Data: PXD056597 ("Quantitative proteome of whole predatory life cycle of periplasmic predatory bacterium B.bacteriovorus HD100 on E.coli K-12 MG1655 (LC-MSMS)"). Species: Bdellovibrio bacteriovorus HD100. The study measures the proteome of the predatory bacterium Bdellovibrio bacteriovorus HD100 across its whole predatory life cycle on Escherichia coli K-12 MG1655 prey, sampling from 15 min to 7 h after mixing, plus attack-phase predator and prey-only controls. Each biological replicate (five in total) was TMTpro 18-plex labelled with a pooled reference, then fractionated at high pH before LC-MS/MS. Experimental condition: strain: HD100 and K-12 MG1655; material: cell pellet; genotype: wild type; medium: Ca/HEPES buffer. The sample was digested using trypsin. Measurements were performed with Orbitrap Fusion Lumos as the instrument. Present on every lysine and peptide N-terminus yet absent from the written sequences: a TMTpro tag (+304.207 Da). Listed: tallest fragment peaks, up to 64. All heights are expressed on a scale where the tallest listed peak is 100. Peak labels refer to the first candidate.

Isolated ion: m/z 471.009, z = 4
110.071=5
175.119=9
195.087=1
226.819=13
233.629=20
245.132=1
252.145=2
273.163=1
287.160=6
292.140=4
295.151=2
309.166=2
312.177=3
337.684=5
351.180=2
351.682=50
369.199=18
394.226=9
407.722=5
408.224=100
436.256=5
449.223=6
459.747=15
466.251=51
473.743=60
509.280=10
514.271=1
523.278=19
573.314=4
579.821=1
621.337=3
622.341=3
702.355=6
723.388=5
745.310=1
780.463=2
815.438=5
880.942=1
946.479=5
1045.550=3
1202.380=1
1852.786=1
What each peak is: 110.071 immonium H, 175.119 y1, 195.087 internal-GH, 233.629 y4²⁺, 245.132 internal-LM, 287.160 b2²⁺, 292.140 internal-PGH, 295.151 y2-NH3, 312.177 y2, 351.682 b3²⁺, 369.199 y3, 408.224 b4²⁺, 436.256 b1, 449.223 y4-NH3, 466.251 y4, 473.743 b5²⁺, 514.271 b6-H2O²⁺, 523.278 b6²⁺, 573.314 b2, 579.821 b7²⁺, 621.337 b8-H2O²⁺, 622.341 y6, 702.355 b3, 723.388 y7, 815.438 b4, 946.479 b5, 1045.550 b6
ID: MHELMVITGVPGHR (secure, 99%)
Modified residues: only the fixed ones
Monoisotopic mass: 1880.0085 Da
Backbone bonds with an ion: 12 of 13
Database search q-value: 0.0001
From protein: Haem-binding uptake Tiki superfamily ChaN domain-containing protein (Bd2106, Q6MLA7)
Residues the ladder does not order: G9-V10